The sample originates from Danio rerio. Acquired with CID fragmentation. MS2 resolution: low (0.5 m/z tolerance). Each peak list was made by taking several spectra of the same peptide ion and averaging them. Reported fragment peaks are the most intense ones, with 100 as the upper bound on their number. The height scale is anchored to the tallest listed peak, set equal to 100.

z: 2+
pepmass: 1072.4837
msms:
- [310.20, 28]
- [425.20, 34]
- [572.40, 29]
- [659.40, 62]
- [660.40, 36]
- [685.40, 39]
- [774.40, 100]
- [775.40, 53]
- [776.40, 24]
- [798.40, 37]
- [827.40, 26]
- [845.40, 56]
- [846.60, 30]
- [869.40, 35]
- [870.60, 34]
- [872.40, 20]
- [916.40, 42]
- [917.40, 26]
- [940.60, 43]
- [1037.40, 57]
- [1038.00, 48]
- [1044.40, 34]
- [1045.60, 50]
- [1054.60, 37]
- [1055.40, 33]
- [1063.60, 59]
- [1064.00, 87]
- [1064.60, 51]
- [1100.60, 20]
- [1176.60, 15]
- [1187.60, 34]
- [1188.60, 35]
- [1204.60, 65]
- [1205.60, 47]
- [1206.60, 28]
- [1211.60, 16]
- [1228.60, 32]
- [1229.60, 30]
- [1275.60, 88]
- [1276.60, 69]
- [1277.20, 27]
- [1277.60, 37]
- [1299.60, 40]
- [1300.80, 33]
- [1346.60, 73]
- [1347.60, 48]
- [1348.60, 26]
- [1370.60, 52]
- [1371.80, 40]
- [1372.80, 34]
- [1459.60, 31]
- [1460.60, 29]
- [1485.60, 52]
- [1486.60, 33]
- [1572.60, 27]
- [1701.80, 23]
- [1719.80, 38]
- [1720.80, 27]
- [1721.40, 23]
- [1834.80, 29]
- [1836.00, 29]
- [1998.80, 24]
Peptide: AAADVDAALAAC(+57.02)QAADSFDYK [99%]
Monoisotopic mass: 2142.9528 Da
Share of listed intensity explained: 66%
Bond coverage: 12 of 20
Peak annotations: 310.20 -> y2 | 425.20 -> y3 | 572.40 -> y4 | 659.40 -> y5 | 774.40 -> y6 | 845.40 -> y7 | 916.40 -> y8 | 1044.40 -> y9 | 1204.60 -> y10 | 1275.60 -> y11 | 1346.60 -> y12 | 1459.60 -> y13 | 685.40 -> b8 | 798.40 -> b9 | 869.40 -> b10 | 940.60 -> b11 | 1100.60 -> b12 | 1228.60 -> b13 | 1299.60 -> b14 | 1370.60 -> b15 | 1485.60 -> b16 | 1572.60 -> b17 | 1719.80 -> b18 | 1834.80 -> b19 | 827.40 -> y7-H2O | 1211.60 -> b13-NH3 | 1701.80 -> b18-H2O | 1063.60 -> prec-H2O++ | 775.40 -> y6 isotope | 846.60 -> y7 isotope | 917.40 -> y8 isotope | 1205.60 -> y10 isotope | 1229.60 -> b13 isotope | 1276.60 -> y11 isotope | 1347.60 -> y12 isotope | 1460.60 -> y13 isotope | 1486.60 -> b16 isotope | 1720.80 -> b18 isotope | 1836.00 -> b19 isotope